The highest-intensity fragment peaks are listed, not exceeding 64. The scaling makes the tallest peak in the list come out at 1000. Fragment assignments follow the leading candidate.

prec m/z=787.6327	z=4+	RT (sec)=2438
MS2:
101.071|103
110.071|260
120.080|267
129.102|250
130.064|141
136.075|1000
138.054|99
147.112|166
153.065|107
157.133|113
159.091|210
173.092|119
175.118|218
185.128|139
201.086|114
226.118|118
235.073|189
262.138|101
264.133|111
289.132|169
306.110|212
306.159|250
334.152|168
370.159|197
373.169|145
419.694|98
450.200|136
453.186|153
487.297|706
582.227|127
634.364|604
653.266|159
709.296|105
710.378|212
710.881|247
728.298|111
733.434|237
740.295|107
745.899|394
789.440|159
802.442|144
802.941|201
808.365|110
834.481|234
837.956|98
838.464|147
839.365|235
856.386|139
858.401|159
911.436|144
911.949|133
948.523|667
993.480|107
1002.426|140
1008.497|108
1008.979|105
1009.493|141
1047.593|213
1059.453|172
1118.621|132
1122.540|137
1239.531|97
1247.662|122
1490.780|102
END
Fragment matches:
a1: 101.07
H immonium: 110.07
F immonium: 120.08
Y immonium: 136.08
AI-CO internal: 157.13
AT internal: 173.09
y1: 175.12
AI internal: 185.13
AE internal: 201.09
SM[+15.9949] internal: 235.07
a2: 264.13
SM[+15.9949]A internal: 306.11
b6-H2O 2+: 370.16
ATAE internal: 373.17
b7-H2O 2+: 419.69
y4: 487.30
y5: 634.36
y13 2+: 710.38
y13 2+ M+1: 710.88
b12-H2O 2+: 728.30
y6: 733.43
b6-NH3: 740.30
y14 2+: 745.90
y15 2+: 802.44
y15 2+ M+1: 802.94
y7: 834.48
y16 2+: 837.96
y16 2+ M+1: 838.46
b7-NH3: 839.37
b7: 856.39
y8: 948.52
b8-NH3: 1002.43
y9: 1047.59
b9-NH3: 1059.45
y10: 1118.62
b10: 1239.53
y11: 1247.66
y14: 1490.78
Call: QYDVHNVYGYSM[+15.9949]AIATAEAVNTVFPSKR
Match probability: 99%
Calculated monoisotopic mass: 3146.5131 Da
Precursor error: -3.6 ppm
Bonds covered: 15 of 27
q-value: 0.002
Protein: Maltase-glucoamylase (MGAM, A0A3Q2LDB5)
Position in protein: 607-634
Organism: Equus caballus
Measured neutral mass: 3146.502 Da
Order taken from the database: Q1-V7, Y8-Y10, S11-M12, T16-A17, P25-K27

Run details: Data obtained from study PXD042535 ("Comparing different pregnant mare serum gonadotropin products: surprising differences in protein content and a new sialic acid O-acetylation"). The sample was sourced from Equus caballus. 50 µg of each product digested by modified FASP (3K MWCO filter, DTT reduction, iodoacetamide alkylation) with trypsin or GluC for 16 h, C18 ZipTip desalting; LC-MS/MS on Q Exactive. Recorded for this sample: material: pregnant mare serum gonadotropin product; product: company B. Proteins were digested with trypsin. The mass spectrometer was Q Exactive.